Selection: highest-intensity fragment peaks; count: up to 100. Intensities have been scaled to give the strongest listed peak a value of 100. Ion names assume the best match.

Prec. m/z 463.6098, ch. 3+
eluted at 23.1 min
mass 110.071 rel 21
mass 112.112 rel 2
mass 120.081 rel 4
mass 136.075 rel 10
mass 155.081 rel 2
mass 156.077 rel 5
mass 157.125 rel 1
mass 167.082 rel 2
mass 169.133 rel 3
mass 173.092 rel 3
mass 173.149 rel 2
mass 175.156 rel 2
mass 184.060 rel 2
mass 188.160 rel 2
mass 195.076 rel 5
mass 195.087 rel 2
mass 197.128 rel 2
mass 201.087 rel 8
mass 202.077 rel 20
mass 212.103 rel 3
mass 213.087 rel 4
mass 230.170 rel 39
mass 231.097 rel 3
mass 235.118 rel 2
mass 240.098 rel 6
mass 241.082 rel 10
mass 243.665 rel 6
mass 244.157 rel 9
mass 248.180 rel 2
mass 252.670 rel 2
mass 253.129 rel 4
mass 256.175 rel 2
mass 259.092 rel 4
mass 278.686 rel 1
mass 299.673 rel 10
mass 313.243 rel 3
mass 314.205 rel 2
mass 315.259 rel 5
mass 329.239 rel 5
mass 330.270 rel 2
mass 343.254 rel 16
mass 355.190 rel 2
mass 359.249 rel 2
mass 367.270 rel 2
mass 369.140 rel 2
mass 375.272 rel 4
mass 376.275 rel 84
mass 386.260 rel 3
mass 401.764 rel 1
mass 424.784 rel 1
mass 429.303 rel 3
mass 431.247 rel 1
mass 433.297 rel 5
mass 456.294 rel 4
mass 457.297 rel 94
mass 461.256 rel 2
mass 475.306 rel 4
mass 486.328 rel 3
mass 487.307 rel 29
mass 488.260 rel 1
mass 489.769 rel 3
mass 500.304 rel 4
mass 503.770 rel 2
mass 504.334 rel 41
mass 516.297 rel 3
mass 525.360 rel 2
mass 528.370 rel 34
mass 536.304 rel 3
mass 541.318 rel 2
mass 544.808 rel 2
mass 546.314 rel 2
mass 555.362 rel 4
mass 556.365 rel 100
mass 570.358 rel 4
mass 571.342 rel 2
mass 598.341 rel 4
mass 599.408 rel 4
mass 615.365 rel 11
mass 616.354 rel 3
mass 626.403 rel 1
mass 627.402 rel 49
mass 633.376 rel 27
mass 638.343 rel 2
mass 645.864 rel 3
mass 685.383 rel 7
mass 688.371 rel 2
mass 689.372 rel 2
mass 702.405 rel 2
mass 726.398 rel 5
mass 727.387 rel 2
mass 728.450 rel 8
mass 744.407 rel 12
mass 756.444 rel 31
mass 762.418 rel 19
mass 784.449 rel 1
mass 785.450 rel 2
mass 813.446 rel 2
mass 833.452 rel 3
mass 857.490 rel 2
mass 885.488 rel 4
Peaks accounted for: 376.275 is y1 | 504.334 is y2 | 252.670 is y2(2+) | 633.376 is y3 | 762.418 is y4 | 833.452 is y5 | 343.254 is b1 | 457.297 is b2 | 556.365 is b3 | 627.402 is b4 | 756.444 is b5 | 885.488 is b6 | 359.249 is y1-NH3 | 487.307 is y2-NH3 | 244.157 is y2-NH3(2+) | 615.365 is y3-H2O | 616.354 is y3-NH3 | 744.407 is y4-H2O | 315.259 is a1 | 429.303 is a2 | 528.370 is a3 | 599.408 is a4 | 728.450 is a5 | 857.490 is a6 | 173.092 is int(AE-CO) | 201.087 is int(AE) | 231.097 is int(EE-CO) | 241.082 is int(EE-H2O) | 259.092 is int(EE) | 230.170 is tag ion
Best match: [TMT6plex]-INVAEEQK[TMT6plex], probability 0.99
PTMs: a TMT 6/10/11-plex tag on the N-terminus and a TMT 6/10/11-plex tag on K8 | Chemical formula: C55[13C]8H107N13[15N]2O19 | Precursor mass error: -0.1 ppm | Cleavages seen: 7 of 7 | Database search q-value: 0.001 | Source protein: Flavodoxin family protein (EU348_03440, A0A411DIT7) | Residues: 46-53 | Order taken from the database: none

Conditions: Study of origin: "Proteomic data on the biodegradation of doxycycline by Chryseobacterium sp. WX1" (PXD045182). The sample originates from Chryseobacterium sp. P567. Sample details: strain: WX1; material: cells; time: 24 h; medium: doxycycline degradation medium. The sample was digested using trypsin. These are HCD spectra acquired on Orbitrap Exploris 480.